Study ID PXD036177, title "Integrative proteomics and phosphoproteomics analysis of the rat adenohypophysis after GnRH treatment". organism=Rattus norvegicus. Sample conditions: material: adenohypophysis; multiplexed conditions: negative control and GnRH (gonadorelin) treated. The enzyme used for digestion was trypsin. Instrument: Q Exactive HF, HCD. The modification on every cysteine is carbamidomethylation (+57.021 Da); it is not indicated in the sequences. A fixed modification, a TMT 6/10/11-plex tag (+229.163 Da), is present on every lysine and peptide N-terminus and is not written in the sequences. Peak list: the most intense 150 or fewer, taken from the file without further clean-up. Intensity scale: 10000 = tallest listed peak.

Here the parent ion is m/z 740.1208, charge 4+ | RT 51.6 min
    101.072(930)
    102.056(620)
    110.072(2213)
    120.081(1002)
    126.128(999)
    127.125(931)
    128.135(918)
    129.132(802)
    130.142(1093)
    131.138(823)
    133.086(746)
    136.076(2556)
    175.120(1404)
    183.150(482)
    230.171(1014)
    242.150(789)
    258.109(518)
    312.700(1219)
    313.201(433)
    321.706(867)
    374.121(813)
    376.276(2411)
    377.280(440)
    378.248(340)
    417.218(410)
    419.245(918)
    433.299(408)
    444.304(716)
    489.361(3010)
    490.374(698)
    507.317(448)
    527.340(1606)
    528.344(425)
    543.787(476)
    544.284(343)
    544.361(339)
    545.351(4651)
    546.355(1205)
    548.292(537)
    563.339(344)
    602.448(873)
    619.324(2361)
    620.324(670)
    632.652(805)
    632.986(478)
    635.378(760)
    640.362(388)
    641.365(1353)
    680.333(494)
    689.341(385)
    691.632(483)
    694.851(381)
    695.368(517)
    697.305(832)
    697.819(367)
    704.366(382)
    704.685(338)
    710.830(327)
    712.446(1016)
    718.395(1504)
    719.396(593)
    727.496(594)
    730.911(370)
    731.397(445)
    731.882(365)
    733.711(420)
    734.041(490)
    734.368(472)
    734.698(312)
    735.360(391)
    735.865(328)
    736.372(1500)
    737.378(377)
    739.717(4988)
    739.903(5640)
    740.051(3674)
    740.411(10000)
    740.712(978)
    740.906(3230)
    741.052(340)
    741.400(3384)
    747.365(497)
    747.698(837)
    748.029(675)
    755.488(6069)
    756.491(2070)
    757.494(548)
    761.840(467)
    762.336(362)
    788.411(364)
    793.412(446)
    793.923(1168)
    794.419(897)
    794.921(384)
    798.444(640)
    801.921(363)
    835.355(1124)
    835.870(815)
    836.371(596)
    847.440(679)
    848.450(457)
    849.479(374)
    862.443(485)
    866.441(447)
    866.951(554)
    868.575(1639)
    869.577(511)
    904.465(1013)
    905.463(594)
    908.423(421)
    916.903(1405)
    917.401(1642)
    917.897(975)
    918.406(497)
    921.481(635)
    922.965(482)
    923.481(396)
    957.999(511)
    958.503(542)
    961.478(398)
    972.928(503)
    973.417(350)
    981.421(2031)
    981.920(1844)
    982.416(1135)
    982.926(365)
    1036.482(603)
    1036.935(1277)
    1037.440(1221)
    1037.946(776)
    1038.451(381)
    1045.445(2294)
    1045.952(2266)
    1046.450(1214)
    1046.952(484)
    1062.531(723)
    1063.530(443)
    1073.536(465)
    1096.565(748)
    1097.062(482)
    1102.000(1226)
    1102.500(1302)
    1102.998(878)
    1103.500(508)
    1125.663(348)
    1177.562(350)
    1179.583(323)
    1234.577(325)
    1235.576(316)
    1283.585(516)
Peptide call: TLTPIIQEYFEHGDTNEVAEMLR plus a sodium ion in place of a proton (+21.982 Da), site not determined
How sure: high, 90%
Species: Rattus norvegicus
Precursor neutral mass: 2956.454 Da
Marked peaks: 755.488 is b5, 545.351 is b3, 136.076 is Imm-Y, 619.324 is y5, 1045.445 is y17++, 1045.952 is y17++ M+1, 110.072 is Imm-H, 756.491 is b5 M+1, 981.421 is y16++, 981.920 is y16++ M+1, 917.401 is y15++ M+1, 868.575 is b6, 527.340 is b3-H2O, 718.395 is y6, 916.903 is y15++, 175.120 is y1, 1102.500 is y18++ M+1, 1036.935 is y17-NH3++, 1102.000 is y18++, 1037.440 is y17-NH3++ M+1, 1046.450 is y17++ M+2, 546.355 is b3 M+1, 982.416 is y16++ M+2, 130.142 is reporter ion, 230.171 is cleaved tag, 120.081 is Imm-F, 126.128 is reporter ion, 917.897 is y15++ M+2, 127.125 is reporter ion, 101.072 is Imm-Q, 128.135 is reporter ion, 419.245 is y3, 1102.998 is y18++ M+2, 697.305 is y17+++, 131.138 is reporter ion, 129.132 is reporter ion, 242.150 is int IQ, 1037.946 is y17-NH3++ M+2, 1062.531 is y9, 444.304 is b2, 847.440 is y7, 620.324 is y5 M+1, 102.056 is Imm-E, 727.496 is a5, 719.396 is y6 M+1, 757.494 is b5 M+2, 548.292 is y4, 258.109 is int QE, 869.577 is b6 M+1, 1103.500 is y18++ M+3, 918.406 is y15++ M+3, 862.443 is b12++, 1046.952 is y17++ M+3, 761.840 is y13++, 848.450 is y7 M+1, 1063.530 is y9 M+1, 528.344 is b3-H2O M+1, 961.478 is y8, 1038.451 is y17-NH3++ M+3, 982.926 is y16++ M+3, 762.336 is y13++ M+1, 1177.562 is y10, 1125.663 is b8, 1234.577 is y11, 1235.576 is y11 M+1